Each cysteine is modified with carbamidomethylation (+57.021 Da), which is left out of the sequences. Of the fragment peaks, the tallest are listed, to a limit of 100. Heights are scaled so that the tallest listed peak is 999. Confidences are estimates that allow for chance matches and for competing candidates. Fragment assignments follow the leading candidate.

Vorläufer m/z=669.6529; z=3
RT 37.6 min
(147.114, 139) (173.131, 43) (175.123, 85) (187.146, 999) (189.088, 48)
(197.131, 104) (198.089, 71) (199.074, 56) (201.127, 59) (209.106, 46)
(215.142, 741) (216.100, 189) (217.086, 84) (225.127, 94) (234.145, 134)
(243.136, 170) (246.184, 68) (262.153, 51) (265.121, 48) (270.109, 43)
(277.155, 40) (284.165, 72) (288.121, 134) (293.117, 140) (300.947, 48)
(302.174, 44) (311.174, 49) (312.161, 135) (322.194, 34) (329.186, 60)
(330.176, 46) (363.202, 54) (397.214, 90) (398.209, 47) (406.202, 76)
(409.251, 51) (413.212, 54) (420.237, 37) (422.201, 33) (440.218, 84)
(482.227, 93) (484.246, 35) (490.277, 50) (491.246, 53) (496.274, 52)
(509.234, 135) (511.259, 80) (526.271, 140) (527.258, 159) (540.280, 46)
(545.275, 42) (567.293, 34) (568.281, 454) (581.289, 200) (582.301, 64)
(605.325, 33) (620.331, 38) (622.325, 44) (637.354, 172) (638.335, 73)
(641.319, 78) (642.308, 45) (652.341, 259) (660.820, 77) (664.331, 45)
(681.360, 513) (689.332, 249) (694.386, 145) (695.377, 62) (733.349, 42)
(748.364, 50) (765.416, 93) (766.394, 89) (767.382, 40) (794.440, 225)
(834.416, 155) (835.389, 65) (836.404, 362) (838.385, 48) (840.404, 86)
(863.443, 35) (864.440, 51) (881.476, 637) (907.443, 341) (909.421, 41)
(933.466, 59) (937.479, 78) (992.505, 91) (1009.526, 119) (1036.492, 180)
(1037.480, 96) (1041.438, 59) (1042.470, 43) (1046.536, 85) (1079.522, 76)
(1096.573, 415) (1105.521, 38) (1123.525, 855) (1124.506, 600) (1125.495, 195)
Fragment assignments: 147.114 (y1), 246.184 (y2), 409.251 (y3), 540.280 (y4), 637.354 (y5), 766.394 (y6), 1041.438 (y8), 209.106 (b2), 322.194 (b3), 482.227 (b4), 581.289 (b5), 694.386 (b6), 765.416 (b7), 748.364 (y6-H2O), 834.416 (b8-H2O)
Call: AHLCVLASNCDEPMYVK, strong
Modified residues: only the fixed ones; Calculated monoisotopic mass: 2005.9060 Da; Explained intensity: 11%; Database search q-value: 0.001; Taxon: Homo sapiens; Peptide ends: one end was not made by the enzyme

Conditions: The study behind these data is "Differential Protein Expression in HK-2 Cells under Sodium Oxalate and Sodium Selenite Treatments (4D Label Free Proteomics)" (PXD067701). The analysed material came from Homo sapiens. Protein digestion was performed with trypsin. Fragmentation: HCD; instrument: Q Exactive.